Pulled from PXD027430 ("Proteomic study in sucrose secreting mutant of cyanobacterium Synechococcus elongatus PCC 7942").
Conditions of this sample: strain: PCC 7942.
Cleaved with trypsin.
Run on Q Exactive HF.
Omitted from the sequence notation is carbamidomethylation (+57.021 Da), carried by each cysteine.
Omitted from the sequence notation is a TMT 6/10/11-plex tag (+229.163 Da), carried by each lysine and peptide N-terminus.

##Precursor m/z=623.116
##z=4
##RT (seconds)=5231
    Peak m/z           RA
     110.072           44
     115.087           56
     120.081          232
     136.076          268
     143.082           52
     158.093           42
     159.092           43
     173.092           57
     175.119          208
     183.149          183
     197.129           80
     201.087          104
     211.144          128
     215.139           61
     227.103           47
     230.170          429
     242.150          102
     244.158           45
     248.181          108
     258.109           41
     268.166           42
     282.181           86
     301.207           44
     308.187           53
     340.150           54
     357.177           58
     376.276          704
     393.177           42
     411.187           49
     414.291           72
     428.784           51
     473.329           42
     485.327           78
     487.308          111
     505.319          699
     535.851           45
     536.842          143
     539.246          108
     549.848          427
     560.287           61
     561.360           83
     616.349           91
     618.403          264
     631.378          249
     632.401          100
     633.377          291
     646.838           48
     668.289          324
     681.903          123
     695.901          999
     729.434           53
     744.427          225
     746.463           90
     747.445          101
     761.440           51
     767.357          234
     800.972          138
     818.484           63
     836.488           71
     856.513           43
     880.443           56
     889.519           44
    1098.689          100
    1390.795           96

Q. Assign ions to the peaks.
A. 115.087 [internal-AA-CO] | 120.081 [Imm-F] | 136.076 [Imm-Y] | 143.082 [internal-AA] | 173.092 [internal-AE-CO] | 183.149 [internal-IP-CO] | 201.087 [internal-AE] | 211.144 [internal-IP] | 227.103 [internal-EP] | 230.170 [tag ion] | 244.158 [y2-H2O++] | 282.181 [internal-PLA] | 376.276 [y1] | 428.784 [b5++] | 485.327 [b6++] | 487.308 [y2-H2O] | 505.319 [y2] | 549.848 [b7++] | 618.403 [y3] | 631.378 [b8++] | 695.901 [b9++] | 729.434 [y4-H2O] | 744.427 [b10++] | 747.445 [y4] | 800.972 [b11++] | 818.484 [y5] | 836.488 [b12++] | 889.519 [y6] | 1098.689 [b7] | 1390.795 [b9]

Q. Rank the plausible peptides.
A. RIPLFLEYEPLAAELEK
Estimated confidence: very strong